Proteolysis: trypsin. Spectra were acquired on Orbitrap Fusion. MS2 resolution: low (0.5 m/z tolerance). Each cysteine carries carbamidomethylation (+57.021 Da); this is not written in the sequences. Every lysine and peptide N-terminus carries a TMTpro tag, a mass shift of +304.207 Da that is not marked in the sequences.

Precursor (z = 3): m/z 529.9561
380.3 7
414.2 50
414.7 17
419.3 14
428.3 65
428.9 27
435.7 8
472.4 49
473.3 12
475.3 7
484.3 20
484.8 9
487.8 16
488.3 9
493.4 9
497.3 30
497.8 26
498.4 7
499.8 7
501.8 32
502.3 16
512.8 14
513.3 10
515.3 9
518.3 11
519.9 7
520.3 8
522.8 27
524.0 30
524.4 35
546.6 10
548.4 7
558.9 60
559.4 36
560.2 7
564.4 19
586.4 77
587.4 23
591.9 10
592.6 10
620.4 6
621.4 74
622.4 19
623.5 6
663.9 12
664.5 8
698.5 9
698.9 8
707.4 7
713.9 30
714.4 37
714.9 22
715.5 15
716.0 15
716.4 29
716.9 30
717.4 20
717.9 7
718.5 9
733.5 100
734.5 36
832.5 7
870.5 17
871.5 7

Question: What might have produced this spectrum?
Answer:
1) TSAGPHFNPLSR - 0.99

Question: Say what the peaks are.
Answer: 428.3 b6++ | 435.7 y7++ | 472.4 y4 | 473.3 y4 13C | 484.3 y8++ | 493.4 b2 | 501.8 b7++ | 512.8 y9++ | 524.4 p-H2O+++ | 548.4 y10++ | 558.9 b8++ | 564.4 b3 | 586.4 y5 | 587.4 y5 13C | 591.9 y11++ | 621.4 b4 | 622.4 b4 13C | 663.9 b10++ | 707.4 b11++ | 733.5 y6 | 734.5 y6 13C | 870.5 y7 | 871.5 y7 13C

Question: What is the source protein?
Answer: Superoxide dismutase [Cu-Zn] (SOD1, Q8HXQ0), residues 59 to 70 (other genes whose proteins hold it: 1).

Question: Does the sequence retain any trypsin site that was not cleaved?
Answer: No missed sites.

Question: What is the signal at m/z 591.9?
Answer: m/z 591.9 corresponds to y11++, i.e. the last 11 residues (SAGPHFNPLSR), charge 2+.